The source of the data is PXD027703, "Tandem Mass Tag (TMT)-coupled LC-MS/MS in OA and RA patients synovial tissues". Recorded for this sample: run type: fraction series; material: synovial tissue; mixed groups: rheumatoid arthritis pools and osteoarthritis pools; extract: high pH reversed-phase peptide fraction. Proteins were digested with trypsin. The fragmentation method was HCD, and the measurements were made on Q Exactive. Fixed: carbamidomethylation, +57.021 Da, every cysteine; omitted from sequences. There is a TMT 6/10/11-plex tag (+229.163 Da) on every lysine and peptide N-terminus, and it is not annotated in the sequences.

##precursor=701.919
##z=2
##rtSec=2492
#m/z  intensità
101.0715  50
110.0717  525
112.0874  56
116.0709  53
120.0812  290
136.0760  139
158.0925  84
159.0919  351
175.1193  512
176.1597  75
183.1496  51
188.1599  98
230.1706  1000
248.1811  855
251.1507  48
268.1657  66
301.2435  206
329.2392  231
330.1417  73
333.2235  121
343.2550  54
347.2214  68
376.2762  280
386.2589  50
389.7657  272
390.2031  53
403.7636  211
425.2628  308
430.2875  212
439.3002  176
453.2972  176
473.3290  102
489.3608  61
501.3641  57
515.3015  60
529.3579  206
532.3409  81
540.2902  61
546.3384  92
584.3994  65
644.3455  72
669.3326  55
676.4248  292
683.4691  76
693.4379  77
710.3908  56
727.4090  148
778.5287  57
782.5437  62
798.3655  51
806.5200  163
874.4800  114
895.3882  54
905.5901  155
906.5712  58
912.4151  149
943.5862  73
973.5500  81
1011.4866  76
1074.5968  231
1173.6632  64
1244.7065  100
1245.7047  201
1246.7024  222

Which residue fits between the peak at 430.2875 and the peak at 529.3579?
The step is 99.0704; valine (V) has residue mass 99.0684 and matches it.

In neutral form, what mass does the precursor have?
Taking the proton mass 1.00728 off the m/z and then multiplying by 2 gives 1401.823 Da.

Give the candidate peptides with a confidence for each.
VTVFPIGIGDR (confident)

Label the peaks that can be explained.
- 175.1193: y1
- 727.4090: y7
- 874.4800: y8
- 973.5500: y9
- 1074.5968: y10
- 329.2392: b1
- 430.2875: b2
- 529.3579: b3
- 676.4248: b4
- 943.5862: b7
- 158.0925: y1-NH3
- 330.1417: y3-NH3
- 710.3908: y7-NH3
- 301.2435: a1
- 501.3641: a3
- 268.1657: internal PIG
- 112.0874: immonium R-NH3
- 120.0812: immonium F
- 230.1706: cleaved tag

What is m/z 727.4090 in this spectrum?
At m/z 727.4090: y7, corresponding to the last 7 residues (PIGIGDR), charge 1+.

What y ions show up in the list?
y1, y7, y8, y9 and y10.